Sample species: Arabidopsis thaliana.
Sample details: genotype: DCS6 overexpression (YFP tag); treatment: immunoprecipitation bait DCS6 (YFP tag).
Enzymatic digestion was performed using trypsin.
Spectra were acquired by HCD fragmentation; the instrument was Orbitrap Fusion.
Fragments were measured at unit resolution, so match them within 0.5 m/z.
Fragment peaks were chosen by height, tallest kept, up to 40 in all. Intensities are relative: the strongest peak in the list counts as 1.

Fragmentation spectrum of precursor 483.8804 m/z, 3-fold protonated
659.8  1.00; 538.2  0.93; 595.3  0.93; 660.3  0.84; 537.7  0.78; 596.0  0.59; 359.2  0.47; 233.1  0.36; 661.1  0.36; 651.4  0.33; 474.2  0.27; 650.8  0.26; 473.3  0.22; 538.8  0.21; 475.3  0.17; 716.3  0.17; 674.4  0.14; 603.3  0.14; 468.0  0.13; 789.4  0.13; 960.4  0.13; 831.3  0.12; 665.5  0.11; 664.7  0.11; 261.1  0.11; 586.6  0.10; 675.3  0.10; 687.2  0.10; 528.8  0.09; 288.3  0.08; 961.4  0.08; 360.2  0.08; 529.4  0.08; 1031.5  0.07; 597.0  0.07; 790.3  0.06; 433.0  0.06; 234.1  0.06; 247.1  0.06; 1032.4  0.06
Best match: MEDERDAEDAIR
ID confidence: 99%
Other candidates: none found
Modifications: none
Theoretical neutral mass: 1448.6202 Da
Precursor mass error: -0.6 ppm
Matched intensity: 52%
Cleavages seen: 10 of 11
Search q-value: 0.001
Precursor neutral mass: 1448.619 Da
Assignments: 288.3 y2 +IR, 359.2 y3 +A, 474.2 y4 +D, 603.3 y5 +E, 674.4 y6 +A, 789.4 y7 +D, 473.3 y8^2 +R, 538.2 y9^2 +E, 595.3 y10^2 +D, 659.8 y11^2 +E, 261.1 b2 +ME, 528.8 y9-H2O^2, 650.8 y11-H2O^2, 233.1 a2, 360.2 y3 iso1, 790.3 y7 iso1